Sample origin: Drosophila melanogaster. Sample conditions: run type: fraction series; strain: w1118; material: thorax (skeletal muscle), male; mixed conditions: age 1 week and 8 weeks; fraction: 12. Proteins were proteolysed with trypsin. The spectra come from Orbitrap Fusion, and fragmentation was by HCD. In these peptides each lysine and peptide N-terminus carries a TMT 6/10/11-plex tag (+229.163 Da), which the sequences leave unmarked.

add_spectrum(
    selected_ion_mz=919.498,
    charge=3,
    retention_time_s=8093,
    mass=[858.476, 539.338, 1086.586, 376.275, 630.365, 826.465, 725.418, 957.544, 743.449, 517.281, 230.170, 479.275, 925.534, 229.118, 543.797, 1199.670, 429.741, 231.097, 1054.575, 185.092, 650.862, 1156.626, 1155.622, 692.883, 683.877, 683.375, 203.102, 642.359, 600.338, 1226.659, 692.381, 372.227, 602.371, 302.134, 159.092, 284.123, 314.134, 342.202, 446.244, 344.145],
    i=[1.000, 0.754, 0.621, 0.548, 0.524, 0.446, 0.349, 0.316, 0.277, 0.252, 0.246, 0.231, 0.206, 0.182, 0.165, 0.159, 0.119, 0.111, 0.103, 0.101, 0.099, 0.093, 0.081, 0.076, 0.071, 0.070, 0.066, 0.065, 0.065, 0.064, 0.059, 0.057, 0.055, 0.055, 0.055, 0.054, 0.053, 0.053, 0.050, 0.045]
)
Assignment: DTAILDVELTTEATEVTWYK
Posterior probability: 90%
Mods: only the fixed ones
Elemental formula: C119[13C]8H200N24[15N]2O41
Calculated mass: 2755.4573 Da
Matched intensity: 86%
Cleavages seen: 16 of 19
Source protein: Titin (sls, Q9I7U4)
Location: 17022-17041
Protein's organism: Drosophila melanogaster
Precursor neutral mass: 2755.472 Da
Residues whose order the peaks leave open: D1-T2, T10-E12
Fragment matches: 159.092: imm. W | 185.092: TT-H2O internal | 203.102: TT internal | 229.118: LD internal | 230.170: intact tag | 231.097: TE internal | 284.123: TEA-H2O internal | 302.134: TEA internal | 342.202: ILD internal | 344.145: DVE internal | 376.275: y1 | 446.244: b2 | 517.281: b3 | 539.338: y2 | 602.371: a4 | 630.365: b4 | 725.418: y3 | 743.449: b5 | 826.465: y4 | 858.476: b6 | 925.534: y5 | 957.544: b7 | 1054.575: y6 | 1086.586: b8 | 1155.622: y7 | 1156.626: y7 13C | 1199.670: b9 | 1226.659: y8